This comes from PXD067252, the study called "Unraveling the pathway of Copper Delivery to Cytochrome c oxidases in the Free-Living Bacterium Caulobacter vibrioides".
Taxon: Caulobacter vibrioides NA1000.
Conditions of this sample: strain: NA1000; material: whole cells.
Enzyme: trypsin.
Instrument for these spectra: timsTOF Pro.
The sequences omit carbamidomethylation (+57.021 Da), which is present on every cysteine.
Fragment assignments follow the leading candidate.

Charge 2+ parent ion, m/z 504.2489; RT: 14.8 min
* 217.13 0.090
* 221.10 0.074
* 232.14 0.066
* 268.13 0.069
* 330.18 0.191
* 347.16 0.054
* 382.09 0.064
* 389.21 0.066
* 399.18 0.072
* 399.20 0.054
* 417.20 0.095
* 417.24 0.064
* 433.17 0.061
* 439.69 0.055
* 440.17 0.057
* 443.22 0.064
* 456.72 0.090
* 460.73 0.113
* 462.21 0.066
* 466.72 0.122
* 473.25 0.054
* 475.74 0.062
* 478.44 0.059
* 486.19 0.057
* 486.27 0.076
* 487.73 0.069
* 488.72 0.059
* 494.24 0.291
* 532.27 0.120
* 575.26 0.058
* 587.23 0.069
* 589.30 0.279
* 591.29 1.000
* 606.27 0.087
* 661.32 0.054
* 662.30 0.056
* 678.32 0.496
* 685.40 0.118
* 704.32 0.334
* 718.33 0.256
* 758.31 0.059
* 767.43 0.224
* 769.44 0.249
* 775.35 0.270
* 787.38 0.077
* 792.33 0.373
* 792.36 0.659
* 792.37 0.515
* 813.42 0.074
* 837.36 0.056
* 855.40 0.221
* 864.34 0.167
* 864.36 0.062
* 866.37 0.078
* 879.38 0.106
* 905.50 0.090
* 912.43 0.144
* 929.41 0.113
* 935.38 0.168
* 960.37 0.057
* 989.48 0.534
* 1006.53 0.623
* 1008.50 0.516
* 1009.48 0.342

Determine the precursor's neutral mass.
It comes to 1006.483 Da, via (m/z − 1.00728) × 2.

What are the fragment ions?
347.16 [y(3)], 494.24 [y(4)], 591.29 [y(5)], 678.32 [y(6)], 792.36 [y(7)], 460.73 [y(8)++], 330.18 [b(3)], 417.20 [b(4)], 399.20 [b(4)-H2O], 389.21 [a(4)]

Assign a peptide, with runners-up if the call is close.
SKNSPFDGR (prob. 99%)
Likely also present: AACDGDLER [z=2] - 417.24 [y(3)], 704.32 [y(6)], 864.34 [y(7)], 935.38 [y(8)]